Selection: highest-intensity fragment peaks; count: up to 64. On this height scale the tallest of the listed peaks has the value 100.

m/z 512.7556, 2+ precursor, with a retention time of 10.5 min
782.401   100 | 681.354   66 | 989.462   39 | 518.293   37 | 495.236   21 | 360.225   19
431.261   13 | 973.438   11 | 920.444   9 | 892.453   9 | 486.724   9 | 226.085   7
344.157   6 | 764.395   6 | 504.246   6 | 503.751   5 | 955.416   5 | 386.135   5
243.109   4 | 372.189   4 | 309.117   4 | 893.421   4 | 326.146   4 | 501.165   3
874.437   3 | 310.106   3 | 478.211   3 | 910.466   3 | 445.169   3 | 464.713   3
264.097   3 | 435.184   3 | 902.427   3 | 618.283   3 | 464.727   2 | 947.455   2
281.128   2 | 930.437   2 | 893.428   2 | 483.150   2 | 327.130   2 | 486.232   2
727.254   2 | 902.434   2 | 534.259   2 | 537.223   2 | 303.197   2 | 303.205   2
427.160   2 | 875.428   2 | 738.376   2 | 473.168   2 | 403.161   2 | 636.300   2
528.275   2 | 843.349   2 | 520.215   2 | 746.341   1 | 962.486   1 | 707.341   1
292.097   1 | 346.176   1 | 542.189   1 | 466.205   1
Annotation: y_3 +GVK 303.205, y_4 +G 360.225, y_5 +A 431.261, y_6 +S 518.293, y_7 +Y 681.354, y_8 +T 782.401, y_9 +Q 910.466, b_2 +NQ 243.109, b_3 +T 344.157, y_8-H2O 764.395, y_9-H2O 892.453, y_9-NH3 893.428, b_2-NH3 226.085, b_3-H2O 326.146, b_3-NH3 327.130, p-H2O++ 503.751, p-NH3++ 504.246
Matches:
  NQTYSAGGVK 0.99
Elemental formula: C43H69N13O16
Calculated monoisotopic mass: 1023.4985 Da
Intensity explained: 61%
Cleavages seen: 7 of 9
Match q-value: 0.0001
From protein: Flagellar hook protein FlgE (flgE, P35806)
Taxon: Caulobacter vibrioides
Stretches of unproven order: G8-K10

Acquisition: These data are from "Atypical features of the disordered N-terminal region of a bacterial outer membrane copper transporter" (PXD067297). Derived from Caulobacter vibrioides NA1000. Sample details: strain: NA1000; medium: PYE. Protease: trypsin. Note that the instrument was timsTOF Pro.